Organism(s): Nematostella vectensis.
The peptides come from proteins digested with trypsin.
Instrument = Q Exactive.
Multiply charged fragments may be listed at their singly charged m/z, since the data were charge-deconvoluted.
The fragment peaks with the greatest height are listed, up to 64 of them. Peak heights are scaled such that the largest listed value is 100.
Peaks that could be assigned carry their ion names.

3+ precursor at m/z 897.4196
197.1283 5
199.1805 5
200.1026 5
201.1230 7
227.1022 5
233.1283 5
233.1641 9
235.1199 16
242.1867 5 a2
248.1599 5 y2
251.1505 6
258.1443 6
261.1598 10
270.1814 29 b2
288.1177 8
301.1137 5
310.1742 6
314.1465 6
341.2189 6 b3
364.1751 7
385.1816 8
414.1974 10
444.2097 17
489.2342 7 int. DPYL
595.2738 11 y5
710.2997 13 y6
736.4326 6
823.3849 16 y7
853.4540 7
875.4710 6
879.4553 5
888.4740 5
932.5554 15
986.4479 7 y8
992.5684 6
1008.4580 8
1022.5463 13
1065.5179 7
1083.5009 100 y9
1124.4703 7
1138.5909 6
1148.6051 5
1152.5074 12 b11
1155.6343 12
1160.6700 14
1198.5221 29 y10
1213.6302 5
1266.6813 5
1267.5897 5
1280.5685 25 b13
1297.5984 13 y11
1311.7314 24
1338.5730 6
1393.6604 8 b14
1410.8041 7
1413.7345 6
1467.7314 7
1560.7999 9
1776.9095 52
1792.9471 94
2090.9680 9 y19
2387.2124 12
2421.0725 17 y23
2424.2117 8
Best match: (+57.02)-LVADGSPHC(+57.02)GTAGIVDPYLDSEMTK (70%)